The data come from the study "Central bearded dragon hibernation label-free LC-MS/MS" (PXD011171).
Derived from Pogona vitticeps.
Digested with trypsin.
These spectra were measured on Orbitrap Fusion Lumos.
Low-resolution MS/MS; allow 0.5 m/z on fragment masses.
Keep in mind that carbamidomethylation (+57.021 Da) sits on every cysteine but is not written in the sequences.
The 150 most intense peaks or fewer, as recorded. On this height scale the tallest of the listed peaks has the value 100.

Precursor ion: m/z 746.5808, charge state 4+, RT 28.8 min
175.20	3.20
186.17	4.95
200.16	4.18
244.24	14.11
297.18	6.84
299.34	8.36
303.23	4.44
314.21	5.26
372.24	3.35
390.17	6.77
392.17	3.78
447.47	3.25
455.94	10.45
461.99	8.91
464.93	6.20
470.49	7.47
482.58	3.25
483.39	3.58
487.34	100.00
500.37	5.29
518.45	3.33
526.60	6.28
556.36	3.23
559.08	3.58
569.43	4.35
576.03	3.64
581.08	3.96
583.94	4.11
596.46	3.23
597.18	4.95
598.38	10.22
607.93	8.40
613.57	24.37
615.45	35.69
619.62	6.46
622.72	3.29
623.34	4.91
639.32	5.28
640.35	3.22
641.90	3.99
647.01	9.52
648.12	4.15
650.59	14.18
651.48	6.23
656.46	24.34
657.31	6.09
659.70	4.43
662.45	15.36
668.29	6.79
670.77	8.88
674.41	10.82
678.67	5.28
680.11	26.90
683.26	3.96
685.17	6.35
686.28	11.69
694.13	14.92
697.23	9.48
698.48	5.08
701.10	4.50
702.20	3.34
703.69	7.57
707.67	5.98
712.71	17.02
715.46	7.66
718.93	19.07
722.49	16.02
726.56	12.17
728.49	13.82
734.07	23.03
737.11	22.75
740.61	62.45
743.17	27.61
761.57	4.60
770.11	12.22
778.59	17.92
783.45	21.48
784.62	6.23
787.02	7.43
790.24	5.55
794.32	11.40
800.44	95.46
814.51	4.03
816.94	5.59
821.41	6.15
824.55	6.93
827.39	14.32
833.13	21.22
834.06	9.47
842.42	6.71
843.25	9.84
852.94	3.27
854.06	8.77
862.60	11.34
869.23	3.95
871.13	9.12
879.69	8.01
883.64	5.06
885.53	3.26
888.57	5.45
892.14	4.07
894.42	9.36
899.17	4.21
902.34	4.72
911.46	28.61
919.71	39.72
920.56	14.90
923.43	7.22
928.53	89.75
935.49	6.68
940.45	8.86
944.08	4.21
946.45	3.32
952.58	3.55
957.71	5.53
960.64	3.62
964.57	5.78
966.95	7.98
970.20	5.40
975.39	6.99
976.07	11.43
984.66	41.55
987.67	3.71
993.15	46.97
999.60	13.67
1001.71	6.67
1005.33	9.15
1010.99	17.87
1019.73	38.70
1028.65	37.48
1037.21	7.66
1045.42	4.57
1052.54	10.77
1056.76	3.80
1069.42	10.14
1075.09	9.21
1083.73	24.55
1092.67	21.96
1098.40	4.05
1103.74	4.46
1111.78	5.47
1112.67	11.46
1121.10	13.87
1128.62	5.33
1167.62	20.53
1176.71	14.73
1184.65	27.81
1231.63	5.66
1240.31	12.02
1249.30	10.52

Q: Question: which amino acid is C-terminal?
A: Arginine [R].

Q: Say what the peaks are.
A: 175.20 y(1)+; 244.24 y(4)++; 303.23 y(2)+; 487.34 y(4)+; 598.38 y(5)-NH3+; 615.45 y(5)+; 623.34 b(5)-NH3+; 778.59 b(13)++; 783.45 y(7)-NH3+ or a(7)+; 800.44 y(7)+; 842.42 b(14)++; 871.13 b(15)++; 911.46 y(8)-NH3+; 923.43 b(8)-NH3+; 928.53 y(8)+; 940.45 b(8)+; 993.15 b(17)++; 999.60 y(9)+; 1019.73 b(18)-H2O++; 1028.65 b(18)++; 1069.42 b(9)+; 1083.73 b(19)-H2O++; 1092.67 b(19)++; 1121.10 b(20)++; 1128.62 y(10)+; 1240.31 b(22)-H2O++; 1249.30 b(22)++

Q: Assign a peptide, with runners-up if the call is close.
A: QPREEGNEEDKENQGDEAQGQQPSQR
Chance of being right: 0.99